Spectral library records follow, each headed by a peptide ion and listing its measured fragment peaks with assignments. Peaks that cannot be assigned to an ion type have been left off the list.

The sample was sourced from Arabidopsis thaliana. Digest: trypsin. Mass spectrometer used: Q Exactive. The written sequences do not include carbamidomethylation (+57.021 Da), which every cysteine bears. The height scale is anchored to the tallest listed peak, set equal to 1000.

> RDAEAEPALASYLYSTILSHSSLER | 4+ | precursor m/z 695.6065
- 385.175 (99) [b7^2]
- 472.216 (107) [b4]
- 477.240 (52) [b9^2]
- 521.282 (48) [y9^2]
- 543.249 (124) [b5]
- 571.810 (103) [y10^2]
- 591.306 (84) [y5]
- 644.305 (124) [a6]
- 672.298 (862) [b6]
- 728.377 (209) [y6]
- 753.399 (175) [y13^2]
- 812.393 (181) [a8]
- 815.401 (470) [y7]
- 840.385 (1000) [b8]
- 878.460 (422) [y15^2]
- 913.973 (280) [y16^2]
- 928.490 (556) [y8]
- 953.476 (132) [b9]
- 1041.573 (168) [y9]
- 1093.547 (85) [b11-H2O]
- 1142.617 (249) [y10]
- 1229.651 (574) [y11]
- 1392.718 (520) [y12]
- 1505.787 (362) [y13]
Confidence: confident

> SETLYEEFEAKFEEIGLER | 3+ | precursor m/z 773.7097
- 422.153 (70) [internal YEE]
- 474.271 (145) [y4]
- 587.355 (100) [y5]
- 716.389 (110) [y6]
- 734.375 (146) [y12^2]
- 798.903 (203) [y13^2]
- 845.433 (166) [y7]
- 863.425 (434) [y14^2]
- 944.953 (1000) [y15^2]
- 992.505 (592) [y8]
- 1001.492 (513) [y16^2]
- 1052.023 (708) [y17^2]
- 1120.599 (385) [y9]
- 1191.635 (353) [y10]
- 1320.686 (323) [y11]
Confidence: confident

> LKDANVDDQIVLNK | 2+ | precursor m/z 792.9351
- 374.232 (313) [y3]
- 473.313 (142) [y4]
- 525.270 (84) [b5-NH3]
- 641.365 (138) [b6]
- 714.444 (95) [y6]
- 736.390 (220) [y13^2]
- 871.420 (237) [b8]
- 944.505 (500) [y8]
- 999.479 (172) [b9]
- 1043.562 (155) [y9]
- 1112.563 (205) [b10]
- 1157.630 (357) [y10]
- 1211.632 (345) [b11]
- 1228.652 (188) [y11]
- 1343.687 (1000) [y12]
Confidence: confident